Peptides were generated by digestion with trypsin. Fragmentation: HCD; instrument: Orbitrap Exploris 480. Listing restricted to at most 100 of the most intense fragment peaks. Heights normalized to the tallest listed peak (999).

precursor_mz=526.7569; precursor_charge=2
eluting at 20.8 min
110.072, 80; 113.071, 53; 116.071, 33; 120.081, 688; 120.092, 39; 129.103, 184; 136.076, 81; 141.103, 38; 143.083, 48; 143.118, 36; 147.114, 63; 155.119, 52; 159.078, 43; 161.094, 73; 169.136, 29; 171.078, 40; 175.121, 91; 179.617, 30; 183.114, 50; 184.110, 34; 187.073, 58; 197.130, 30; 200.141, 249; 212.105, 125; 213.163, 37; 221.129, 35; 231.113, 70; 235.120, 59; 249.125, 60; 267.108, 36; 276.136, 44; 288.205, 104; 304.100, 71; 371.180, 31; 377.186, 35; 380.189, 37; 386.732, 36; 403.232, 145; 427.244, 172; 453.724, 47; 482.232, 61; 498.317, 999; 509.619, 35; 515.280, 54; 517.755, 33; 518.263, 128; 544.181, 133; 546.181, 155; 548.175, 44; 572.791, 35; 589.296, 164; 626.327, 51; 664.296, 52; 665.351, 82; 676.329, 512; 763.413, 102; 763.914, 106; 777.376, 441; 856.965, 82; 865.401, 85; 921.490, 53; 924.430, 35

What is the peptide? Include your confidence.
AGFTSADDRL (prob. 0.99)

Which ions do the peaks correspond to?
ion	m/z
imm(F)	120.081
y6	676.329
y7	777.376
y5	589.296
y3	403.232
y4	518.263
y2	288.205
y9-H2O++	482.232
y8-H2O++	453.724
b3	276.136
y7-H2O++	380.189
b4	377.186
p-H2O++	517.755